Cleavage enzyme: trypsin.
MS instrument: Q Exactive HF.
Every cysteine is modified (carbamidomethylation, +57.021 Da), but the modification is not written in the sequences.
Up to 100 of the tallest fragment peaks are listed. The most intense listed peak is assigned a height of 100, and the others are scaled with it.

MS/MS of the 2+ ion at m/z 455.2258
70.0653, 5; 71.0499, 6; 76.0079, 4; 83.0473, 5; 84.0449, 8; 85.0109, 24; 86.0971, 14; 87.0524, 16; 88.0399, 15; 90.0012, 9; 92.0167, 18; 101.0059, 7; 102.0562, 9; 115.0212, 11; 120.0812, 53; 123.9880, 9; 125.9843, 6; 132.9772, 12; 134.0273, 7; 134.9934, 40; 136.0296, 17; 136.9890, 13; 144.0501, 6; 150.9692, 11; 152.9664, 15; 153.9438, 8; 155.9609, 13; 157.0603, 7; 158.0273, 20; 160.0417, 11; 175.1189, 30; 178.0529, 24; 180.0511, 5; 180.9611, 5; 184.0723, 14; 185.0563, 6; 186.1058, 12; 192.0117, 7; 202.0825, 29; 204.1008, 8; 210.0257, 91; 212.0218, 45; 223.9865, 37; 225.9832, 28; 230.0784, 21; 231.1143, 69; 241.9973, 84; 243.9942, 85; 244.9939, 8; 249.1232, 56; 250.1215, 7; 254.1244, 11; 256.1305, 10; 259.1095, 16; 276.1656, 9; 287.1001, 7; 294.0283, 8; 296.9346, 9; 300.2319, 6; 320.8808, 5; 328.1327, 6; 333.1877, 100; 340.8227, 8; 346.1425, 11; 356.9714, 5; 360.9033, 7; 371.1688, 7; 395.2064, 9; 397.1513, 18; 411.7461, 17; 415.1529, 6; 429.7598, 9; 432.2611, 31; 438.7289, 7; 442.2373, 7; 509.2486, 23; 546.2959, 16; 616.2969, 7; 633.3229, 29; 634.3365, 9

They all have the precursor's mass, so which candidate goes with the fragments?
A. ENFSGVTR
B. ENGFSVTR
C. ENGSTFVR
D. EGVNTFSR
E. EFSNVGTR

Which one? E, EFSNVGTR.

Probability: 99%
Ion assignments: 175.1189 y1; 276.1656 y2; 333.1877 y3; 432.2611 y4; 546.2959 y5; 633.3229 y6; 616.2969 y6-NH3; 259.1095 b2-H2O; 346.1425 b3-H2O; 102.0562 a1; 249.1232 a2; 84.0449 immonium E-H2O; 120.0812 immonium F